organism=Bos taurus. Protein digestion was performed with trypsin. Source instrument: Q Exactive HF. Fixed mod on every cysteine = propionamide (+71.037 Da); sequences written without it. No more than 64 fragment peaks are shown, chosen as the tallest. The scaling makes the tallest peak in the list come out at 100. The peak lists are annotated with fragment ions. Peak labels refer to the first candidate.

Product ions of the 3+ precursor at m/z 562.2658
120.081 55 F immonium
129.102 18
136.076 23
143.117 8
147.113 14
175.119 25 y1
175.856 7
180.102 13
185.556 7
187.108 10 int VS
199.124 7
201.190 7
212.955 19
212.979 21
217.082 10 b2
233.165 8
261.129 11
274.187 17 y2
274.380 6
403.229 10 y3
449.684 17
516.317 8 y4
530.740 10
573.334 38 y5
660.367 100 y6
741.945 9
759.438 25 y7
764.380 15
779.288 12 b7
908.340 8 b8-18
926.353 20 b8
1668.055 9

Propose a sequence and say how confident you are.
TDKDM[Oxidation]DGFVSGLEVR
Reliability: 99%

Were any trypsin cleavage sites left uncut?
Missed after K3; count 1.

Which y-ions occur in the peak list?
y1, y2, y3, y4, y5, y6 and y7.

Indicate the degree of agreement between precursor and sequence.
The m/z calculates to 562.2664, so the error is -1.1 ppm.